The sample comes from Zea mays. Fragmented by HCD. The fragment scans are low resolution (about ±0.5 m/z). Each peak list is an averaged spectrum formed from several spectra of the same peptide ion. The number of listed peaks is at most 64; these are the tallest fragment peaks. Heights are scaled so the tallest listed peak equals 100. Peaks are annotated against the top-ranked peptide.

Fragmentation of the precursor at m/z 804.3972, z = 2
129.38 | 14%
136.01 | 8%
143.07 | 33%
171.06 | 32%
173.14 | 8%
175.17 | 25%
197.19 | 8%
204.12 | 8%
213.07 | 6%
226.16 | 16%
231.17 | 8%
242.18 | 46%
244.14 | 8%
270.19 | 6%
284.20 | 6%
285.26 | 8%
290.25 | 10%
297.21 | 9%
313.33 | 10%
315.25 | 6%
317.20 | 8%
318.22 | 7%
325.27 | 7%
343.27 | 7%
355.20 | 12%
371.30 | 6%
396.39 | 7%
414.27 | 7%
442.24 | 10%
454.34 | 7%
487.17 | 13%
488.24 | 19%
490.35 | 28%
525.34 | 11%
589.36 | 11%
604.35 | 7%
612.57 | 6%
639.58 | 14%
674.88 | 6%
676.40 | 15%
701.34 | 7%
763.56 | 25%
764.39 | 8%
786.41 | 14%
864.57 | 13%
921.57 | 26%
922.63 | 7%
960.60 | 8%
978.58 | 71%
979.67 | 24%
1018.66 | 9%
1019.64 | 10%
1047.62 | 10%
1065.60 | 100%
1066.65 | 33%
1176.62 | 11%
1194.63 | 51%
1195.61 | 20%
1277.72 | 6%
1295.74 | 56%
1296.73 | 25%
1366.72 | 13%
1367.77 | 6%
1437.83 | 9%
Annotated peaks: {"175.17": "y1", "290.25": "y2", "490.35": "y4", "589.36": "y5", "676.40": "y6", "763.56": "y7", "864.57": "y8", "921.57": "y9", "978.58": "y10", "1065.60": "y11", "1194.63": "y12", "1295.74": "y13", "1366.72": "y14", "1437.83": "y15", "171.06": "b2", "242.18": "b3", "313.33": "b4", "414.27": "b5", "1019.64": "b12", "960.60": "y10-H2O", "1047.62": "y11-H2O", "1176.62": "y12-H2O", "1277.72": "y13-H2O", "639.58": "y13-H2O²⁺", "674.88": "y14-H2O²⁺", "396.39": "b5-H2O", "525.34": "b6-H2O", "612.57": "b7-H2O", "143.07": "a2", "285.26": "a4", "764.39": "y7+i", "922.63": "y9+i", "979.67": "y10+i", "1066.65": "y11+i", "1195.61": "y12+i", "1296.73": "y13+i", "1367.77": "y14+i"}
Proposed sequence: AVAATESGGTSSVSIDR
Confidence: 99%
Other candidates: none close
Formula: C64H110N20O28
Calculated monoisotopic mass: 1606.7798 Da